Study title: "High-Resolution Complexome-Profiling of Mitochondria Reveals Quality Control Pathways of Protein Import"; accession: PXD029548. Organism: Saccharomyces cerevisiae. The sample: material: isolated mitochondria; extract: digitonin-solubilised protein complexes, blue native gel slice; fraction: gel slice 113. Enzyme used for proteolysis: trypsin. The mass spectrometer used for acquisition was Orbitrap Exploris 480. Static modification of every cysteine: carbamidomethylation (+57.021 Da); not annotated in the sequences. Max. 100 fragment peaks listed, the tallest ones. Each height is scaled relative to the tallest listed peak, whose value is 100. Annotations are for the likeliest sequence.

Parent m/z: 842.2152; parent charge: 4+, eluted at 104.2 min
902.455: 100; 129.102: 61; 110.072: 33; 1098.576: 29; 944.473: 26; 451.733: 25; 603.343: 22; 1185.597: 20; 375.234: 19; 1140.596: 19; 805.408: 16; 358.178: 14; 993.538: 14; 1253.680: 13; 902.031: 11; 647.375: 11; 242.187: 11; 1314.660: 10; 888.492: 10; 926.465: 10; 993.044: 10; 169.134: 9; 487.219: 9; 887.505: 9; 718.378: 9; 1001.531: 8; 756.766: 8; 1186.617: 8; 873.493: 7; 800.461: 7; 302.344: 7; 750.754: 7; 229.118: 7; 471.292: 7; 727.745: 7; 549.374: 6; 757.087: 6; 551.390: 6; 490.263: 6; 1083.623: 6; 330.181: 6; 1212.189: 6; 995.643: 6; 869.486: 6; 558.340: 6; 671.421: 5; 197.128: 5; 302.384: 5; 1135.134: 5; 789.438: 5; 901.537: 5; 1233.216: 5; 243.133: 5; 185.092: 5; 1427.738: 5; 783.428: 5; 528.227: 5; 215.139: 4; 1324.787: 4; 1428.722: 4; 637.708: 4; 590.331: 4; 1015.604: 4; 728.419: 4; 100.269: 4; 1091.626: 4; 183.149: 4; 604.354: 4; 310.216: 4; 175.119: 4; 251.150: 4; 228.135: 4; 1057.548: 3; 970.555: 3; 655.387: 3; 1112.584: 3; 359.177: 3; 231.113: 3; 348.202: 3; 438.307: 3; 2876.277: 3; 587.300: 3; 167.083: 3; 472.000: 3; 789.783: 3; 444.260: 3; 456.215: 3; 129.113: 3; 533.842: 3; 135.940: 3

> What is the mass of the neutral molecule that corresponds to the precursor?
3364.832 Da, calculated as (m/z − 1.00728) × 4.

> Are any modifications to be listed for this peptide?
Yes. Mods: cyclisation to pyroglutamate on the N-terminus.

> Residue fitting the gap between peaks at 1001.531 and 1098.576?
The separation is 97.045, consistent with proline (P) at residue mass 97.053.

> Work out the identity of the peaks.
y8	902.46
Imm-H	110.07
y10	1098.58
b8	944.47
y8²⁺	451.73
y5	603.34
y11	1185.60
y3	375.23
b10	1140.60
y7	805.41
b3	358.18
y18²⁺ isotope	993.54
b11	1253.68
b16²⁺ isotope	902.03
int. KL	242.19
y12	1314.66
b8-H2O	926.47
y18²⁺	993.04
int. PV-CO	169.13
b4	487.22
y6	718.38
y9	1001.53
b20³⁺	756.77
int. VE	229.12
b19³⁺	727.75
y4	490.26
a3	330.18
int. PLPLH	558.34
int. PLPLHL	671.42
int. PV	197.13
b16²⁺	901.54
int. LE	243.13
int. SP	185.09
y13	1427.74
int. PSDID	528.23
int. LE-CO	215.14
int. PLHLE	590.33
y1	175.12
int. LH	251.15
a2	231.11
int. PLH	348.20
int. KLPV	438.31
int. SP-H2O	167.08
Imm-R	129.11

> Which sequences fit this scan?
[Gln->pyro-Glu]-QFVESEKLPVIKPLPLHLESPVPSDIDISR, probability 99%

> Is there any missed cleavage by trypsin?
1 (after K7).